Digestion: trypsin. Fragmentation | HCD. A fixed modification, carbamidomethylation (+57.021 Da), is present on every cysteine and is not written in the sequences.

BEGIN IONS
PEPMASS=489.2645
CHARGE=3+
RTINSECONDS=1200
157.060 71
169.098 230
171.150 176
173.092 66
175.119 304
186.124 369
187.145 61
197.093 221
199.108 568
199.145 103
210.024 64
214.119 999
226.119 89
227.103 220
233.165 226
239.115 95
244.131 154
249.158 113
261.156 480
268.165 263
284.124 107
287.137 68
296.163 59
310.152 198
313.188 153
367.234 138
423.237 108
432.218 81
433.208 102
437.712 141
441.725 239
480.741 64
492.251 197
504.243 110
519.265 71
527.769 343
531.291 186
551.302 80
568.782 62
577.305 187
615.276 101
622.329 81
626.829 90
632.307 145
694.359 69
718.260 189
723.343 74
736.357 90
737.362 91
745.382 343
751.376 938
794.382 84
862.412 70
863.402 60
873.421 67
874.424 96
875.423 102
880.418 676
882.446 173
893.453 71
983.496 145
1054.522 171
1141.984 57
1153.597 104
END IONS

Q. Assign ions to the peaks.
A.
mz,ion
171.150,int. VV-CO
173.092,int. AT
186.124,a_2
197.093,b_2-NH3
199.145,int. VV
214.119,b_2
239.115,int. TH
244.131,y_2-NH3
261.156,y_2
296.163,b_3-NH3
310.152,int. ATH
313.188,b_3
423.237,int. ATHL
433.208,y_4
441.725,y_8^2
492.251,y_9^2
504.243,y_5
527.769,y_10^2
568.782,y_11-NH3^2
577.305,y_11^2
615.276,y_6-NH3
626.829,y_12^2
632.307,y_6
745.382,y_7
882.446,y_8
983.496,y_9
1054.522,y_10
1153.597,y_11

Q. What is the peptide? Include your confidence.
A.
* VNVVATHLQAGDNK, probability 99%

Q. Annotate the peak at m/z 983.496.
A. Peak at m/z 983.496, assigned y_9: the last 9 residues (THLQAGDNK), charge 1+.

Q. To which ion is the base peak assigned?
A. The peak at m/z 214.119 belongs to b_2, i.e. the first 2 residues (VN), charge 1+.